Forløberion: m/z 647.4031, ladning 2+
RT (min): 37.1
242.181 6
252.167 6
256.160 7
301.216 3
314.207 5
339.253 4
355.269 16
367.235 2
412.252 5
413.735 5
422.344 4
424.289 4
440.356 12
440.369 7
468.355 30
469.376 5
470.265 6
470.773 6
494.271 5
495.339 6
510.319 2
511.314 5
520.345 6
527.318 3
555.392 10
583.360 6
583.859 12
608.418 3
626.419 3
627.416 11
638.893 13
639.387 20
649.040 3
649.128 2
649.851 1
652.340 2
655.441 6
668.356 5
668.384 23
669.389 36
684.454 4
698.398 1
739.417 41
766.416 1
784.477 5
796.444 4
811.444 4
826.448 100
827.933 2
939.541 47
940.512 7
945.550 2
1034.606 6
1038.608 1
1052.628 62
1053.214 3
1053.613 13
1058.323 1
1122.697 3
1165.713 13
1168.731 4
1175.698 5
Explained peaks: 510.319 [y4] | 668.384 [y6] | 739.417 [y7] | 826.448 [y8] | 413.735 [y8^2] | 939.541 [y9] | 470.265 [y9^2] | 1052.628 [y10] | 1165.713 [y11] | 583.360 [y11^2] | 242.181 [b2] | 355.269 [b3] | 468.355 [b4] | 555.392 [b5] | 626.419 [b6] | 1034.606 [y10-H2O] | 608.418 [b6-H2O] | 638.893 [parent-NH3^2] | 314.207 [int LIS]
Top candidate: KLLISAGTVHVR, 99%
Modifications: none
Theoretical neutral mass: 1292.7929 Da
Precursor error: -0.9 ppm
Matched intensity: 62%
Cleavages seen: 7 of 11
Protein: Transcriptional regulator (BKM63_18305, A0A1B2U4Y1)
Organism: Flavobacterium johnsoniae
Measured neutral mass: 1292.792 Da
Residues the ladder does not order: G7-T8, V9-R12

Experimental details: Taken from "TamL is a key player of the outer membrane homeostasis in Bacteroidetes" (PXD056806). The sample was taken from Flavobacterium johnsoniae. Experimental condition: medium: CYE medium. Digestion protease: trypsin. For these measurements the instrument was timsTOF Pro.